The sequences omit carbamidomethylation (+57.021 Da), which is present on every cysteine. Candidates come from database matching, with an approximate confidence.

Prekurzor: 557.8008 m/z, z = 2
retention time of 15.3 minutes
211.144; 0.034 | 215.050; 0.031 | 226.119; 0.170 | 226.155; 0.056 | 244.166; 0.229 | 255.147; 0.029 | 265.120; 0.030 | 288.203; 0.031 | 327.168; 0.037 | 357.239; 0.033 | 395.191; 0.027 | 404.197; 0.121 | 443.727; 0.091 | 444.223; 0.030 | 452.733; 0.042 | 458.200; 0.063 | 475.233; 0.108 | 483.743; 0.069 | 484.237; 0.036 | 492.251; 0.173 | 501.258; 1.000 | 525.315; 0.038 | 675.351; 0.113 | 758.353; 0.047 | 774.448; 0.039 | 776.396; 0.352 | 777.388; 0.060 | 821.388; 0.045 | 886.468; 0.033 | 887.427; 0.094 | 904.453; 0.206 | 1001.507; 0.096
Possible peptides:
  IPQTK[+72.0211]ACPK 75%
Peak annotations: 211.14 -> b2 | 226.12 -> internal-PQ | 226.16 -> y2-H2O | 244.17 -> y2 | 327.17 -> internal-PQT | 404.20 -> y3 | 443.73 -> y7-H2O 2+ | 444.22 -> y7-NH3 2+ | 452.73 -> y7 2+ | 475.23 -> y4 | 492.25 -> y8-H2O 2+ | 501.26 -> y8 2+ | 675.35 -> y5 | 758.35 -> internal-PQTK[+72.0211]AC | 776.40 -> y6 | 887.43 -> y7-NH3 | 904.45 -> y7 | 1001.51 -> y8

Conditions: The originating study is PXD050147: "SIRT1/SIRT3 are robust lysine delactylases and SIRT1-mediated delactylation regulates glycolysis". The sample comes from Homo sapiens. The proteins had been digested by trypsin. Instrument = Q Exactive HF; fragmentation = HCD.